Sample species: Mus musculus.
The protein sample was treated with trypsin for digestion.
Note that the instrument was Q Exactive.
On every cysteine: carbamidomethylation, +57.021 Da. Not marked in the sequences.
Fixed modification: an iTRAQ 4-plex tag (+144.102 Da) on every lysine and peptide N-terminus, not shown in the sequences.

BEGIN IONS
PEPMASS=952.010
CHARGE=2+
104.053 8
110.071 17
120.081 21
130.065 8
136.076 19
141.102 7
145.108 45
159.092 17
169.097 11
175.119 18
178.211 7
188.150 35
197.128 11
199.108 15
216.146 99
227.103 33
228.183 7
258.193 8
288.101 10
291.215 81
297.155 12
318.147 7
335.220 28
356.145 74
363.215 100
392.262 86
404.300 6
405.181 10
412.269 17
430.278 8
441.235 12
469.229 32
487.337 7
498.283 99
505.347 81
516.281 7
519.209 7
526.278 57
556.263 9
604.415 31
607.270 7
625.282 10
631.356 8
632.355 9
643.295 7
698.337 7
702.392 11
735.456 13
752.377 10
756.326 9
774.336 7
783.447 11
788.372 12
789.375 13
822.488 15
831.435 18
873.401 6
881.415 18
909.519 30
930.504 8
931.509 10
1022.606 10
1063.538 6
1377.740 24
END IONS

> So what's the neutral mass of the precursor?
1902.005 Da, i.e. (m/z − 1.00728) × 2.

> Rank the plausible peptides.
AFYPEEISSMVLTK
Est. probability: 99%

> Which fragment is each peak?
104.053 immonium M; 120.081 immonium F; 136.076 immonium Y; 145.108 cleaved tag; 188.150 a1; 199.108 PE-CO internal; 216.146 b1; 227.103 PE internal; 291.215 y1; 318.147 SMV internal; 335.220 a2; 356.145 PEE internal; 363.215 b2; 392.262 y2; 405.181 SSMV internal; 469.229 PEEI internal; 487.337 y3-H2O; 498.283 a3; 505.347 y3; 519.209 YPEE internal; 526.278 b3; 556.263 PEEIS internal; 604.415 y4; 643.295 PEEISS internal; 735.456 y5; 752.377 b5; 822.488 y6; 881.415 b6; 909.519 y7; 1022.606 y8; 1377.740 y11

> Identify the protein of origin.
Heat shock 70 kDa protein 1-like (Hspa1l, P16627), residues 115 to 128; number of other genes with the same peptide: 2.

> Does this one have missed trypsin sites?
Zero missed sites.

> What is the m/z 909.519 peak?
That peak, m/z 909.519, is y7: the last 7 residues (SSMVLTK), charge 1+.

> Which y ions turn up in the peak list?
y1, y2, y3, y4, y5, y6, y7, y8 and y11.